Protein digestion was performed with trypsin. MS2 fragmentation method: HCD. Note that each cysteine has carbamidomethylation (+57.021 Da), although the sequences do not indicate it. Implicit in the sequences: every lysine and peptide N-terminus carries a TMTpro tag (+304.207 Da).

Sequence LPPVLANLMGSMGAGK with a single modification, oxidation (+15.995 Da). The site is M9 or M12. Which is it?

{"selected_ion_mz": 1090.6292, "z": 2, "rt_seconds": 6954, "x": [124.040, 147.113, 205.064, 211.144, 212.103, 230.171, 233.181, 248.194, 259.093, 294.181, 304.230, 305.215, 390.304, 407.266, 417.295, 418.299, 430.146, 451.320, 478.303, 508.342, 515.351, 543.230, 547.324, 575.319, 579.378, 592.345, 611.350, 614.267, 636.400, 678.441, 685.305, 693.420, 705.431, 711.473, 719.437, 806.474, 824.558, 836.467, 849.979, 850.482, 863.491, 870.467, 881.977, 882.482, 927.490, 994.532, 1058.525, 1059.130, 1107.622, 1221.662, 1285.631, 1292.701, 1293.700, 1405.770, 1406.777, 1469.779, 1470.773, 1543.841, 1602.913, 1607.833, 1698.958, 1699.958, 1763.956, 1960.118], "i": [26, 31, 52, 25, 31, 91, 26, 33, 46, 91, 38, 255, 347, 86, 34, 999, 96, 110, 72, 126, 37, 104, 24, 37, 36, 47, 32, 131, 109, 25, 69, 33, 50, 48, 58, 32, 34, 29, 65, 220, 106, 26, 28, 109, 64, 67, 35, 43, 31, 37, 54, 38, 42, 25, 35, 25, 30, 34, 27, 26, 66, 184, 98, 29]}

LPPVLANLMGSM[Oxidation]GAGK, with M12 as the site. A fit to y6+ at 870.467 and y7+ at 927.490 is obtained with M12 and not with M9.

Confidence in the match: secure, 99%
Peak labels:
418.30 b1+
390.30 a1+
305.22 cleaved tag
508.34 y2+
451.32 y1+
636.40 y4+
863.49 y7-CH4SO+
294.18 int PPV
407.27 int PPVL
478.30 int PPVLA
994.53 y8-CH4SO+
1698.96 y15-CH4SO+
849.98 y15-CH4SO++
927.49 y7+
719.44 y5-CH4SO+
205.06 int M[Oxidation]G
711.47 b4+
592.35 int PPVLAN
1293.70 y11-CH4SO+ isotope
1292.70 y11-CH4SO+
1221.66 y10-CH4SO+
515.35 b2+
579.38 y3+
1058.53 y8+
824.56 b5+
806.47 y6-CH4SO+
1107.62 y9-CH4SO+
1470.77 y12+ isotope
881.98 y15++
870.47 y6+
1469.78 y12+